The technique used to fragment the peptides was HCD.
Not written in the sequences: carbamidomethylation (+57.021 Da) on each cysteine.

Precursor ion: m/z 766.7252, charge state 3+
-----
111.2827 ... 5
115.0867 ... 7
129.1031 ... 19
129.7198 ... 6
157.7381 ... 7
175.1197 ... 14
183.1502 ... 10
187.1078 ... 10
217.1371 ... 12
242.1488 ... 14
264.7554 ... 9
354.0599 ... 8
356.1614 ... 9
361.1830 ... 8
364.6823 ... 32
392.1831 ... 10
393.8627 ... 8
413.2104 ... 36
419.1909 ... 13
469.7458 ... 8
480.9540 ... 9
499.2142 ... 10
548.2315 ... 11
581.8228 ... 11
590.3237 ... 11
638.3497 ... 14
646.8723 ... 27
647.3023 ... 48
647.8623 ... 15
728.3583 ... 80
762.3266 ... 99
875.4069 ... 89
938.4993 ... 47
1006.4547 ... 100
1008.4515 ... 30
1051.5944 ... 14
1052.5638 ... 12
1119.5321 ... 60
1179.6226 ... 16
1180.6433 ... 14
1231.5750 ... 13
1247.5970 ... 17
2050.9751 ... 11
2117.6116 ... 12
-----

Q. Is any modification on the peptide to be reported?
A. The answer is no.

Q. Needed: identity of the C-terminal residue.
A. Arginine, symbol R.

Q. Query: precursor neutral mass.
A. First m/z − 1.00728, then × 3: 2297.154 Da.

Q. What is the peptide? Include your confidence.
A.
1. KTPDSAQPLLQLMLDVEEDR [0.99]

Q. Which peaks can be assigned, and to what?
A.
- y8, 1006.4547
- y6, 762.3266
- y7, 875.4069
- b7, 728.3583
- y9, 1119.5321
- y5, 647.3023
- b9, 938.4993
- b8++, 413.2104
- b7++, 364.6823
- b12++, 646.8723
- y10, 1247.5970
- b11, 1179.6226
- b10, 1051.5944
- b12-NH3++, 638.3497
- y1, 175.1197
- int(LQ), 242.1488
- y3, 419.1909
- b11++, 590.3237
- y4, 548.2315
- int(PDSAQ), 499.2142
- b9++, 469.7458

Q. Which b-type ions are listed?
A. b7, b8, b9, b10, b11 and b12.

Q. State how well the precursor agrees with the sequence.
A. Against the calculated m/z of 766.7264, the error is -1.5 ppm.